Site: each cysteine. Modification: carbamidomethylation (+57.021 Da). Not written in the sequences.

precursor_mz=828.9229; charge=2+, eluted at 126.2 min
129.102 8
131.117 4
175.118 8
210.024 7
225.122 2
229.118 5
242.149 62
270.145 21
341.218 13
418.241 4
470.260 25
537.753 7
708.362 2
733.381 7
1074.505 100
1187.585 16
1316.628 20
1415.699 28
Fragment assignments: 175.118 [y1] | 418.241 [y3] | 733.381 [y6] | 1074.505 [y9] | 537.753 [y9(2+)] | 1187.585 [y10] | 1316.628 [y11] | 1415.699 [y12] | 242.149 [b2] | 341.218 [b3] | 470.260 [b4] | 225.122 [b2-NH3] | 229.118 [int. VE]
Peptide call: IQVELPEDISDKDR - very strong, 99%
PTMs: none; Elemental formula: C70H117N19O27; Theoretical neutral mass: 1655.8366 Da; Mass error: -3.2 ppm; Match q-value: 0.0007; From protein: Cofactor of beta-methylthiolation of ribosomal protein S12 (ycaO, Q88GU7); Position in protein: 89-102; Observed mass: 1655.831 Da; Stretches of unproven order: I1-Q2, P6-D8, I9-D11, K12-D13

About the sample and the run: Origin (species): Pseudomonas putida KT2440. Recorded for this sample: strain: PaW85 (KT2440 isogenic); material: whole cells; genotype: rluA deletion; medium: M9 glucose + casamino acids; time: mid-log phase. Peptides were generated by digestion with trypsin. Mass spectrometer: LTQ Orbitrap XL.